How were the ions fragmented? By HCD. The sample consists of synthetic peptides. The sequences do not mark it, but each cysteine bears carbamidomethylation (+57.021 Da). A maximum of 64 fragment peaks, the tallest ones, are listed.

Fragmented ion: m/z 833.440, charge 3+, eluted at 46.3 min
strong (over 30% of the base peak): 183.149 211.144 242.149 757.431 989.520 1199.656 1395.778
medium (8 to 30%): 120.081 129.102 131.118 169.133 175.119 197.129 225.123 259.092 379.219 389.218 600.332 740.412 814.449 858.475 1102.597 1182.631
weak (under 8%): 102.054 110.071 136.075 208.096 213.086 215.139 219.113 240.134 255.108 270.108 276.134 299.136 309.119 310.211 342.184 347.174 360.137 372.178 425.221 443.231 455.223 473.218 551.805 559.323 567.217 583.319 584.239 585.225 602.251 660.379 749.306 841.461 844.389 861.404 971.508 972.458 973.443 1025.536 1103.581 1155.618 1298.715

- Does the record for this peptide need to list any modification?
  No modification to report.

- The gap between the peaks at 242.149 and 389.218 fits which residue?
  Gap of 147.069 observed, consistent with residue mass 147.068 for phenylalanine (F).

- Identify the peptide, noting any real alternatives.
    IQFANGTEELPVPLMTPTQQKR, probability 99%

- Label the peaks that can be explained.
  1199.656 -> y10 | 757.431 -> y6 | 1395.778 -> y12 | 242.149 -> b2 | 989.520 -> y8 | 183.149 -> int LP-CO | 211.144 -> int LP | 858.475 -> y7 | 120.081 -> F immonium | 175.119 -> y1 | 169.133 -> int PV-CO | 225.123 -> b2-NH3 | 600.332 -> y10^2 | 197.129 -> int PV | 389.218 -> b3 | 1102.597 -> y9 | 1182.631 -> y10-NH3 | 259.092 -> int EE | 379.219 -> y6^2 | 443.231 -> b4-NH3 | 844.389 -> b8-NH3 | 276.134 -> int QF | 372.178 -> int EEL | 455.223 -> int PTQQ | 1298.715 -> y11 | 360.137 -> int TEE | 102.054 -> E immonium | 347.174 -> int QFA | 971.508 -> y8-H2O | 342.184 -> int PLM | 861.404 -> b8 | 219.113 -> int FA | 551.805 -> y9^2 | 660.379 -> y5 | 583.319 -> int PTQQK | 310.211 -> int LPV

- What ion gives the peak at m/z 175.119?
  The ion at m/z 175.119 is y1, corresponding to the last residue (R), charge 1+.

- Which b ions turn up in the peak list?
  b2, b3 and b8.

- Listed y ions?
  y1, y5, y6, y7, y8, y9, y10, y11 and y12.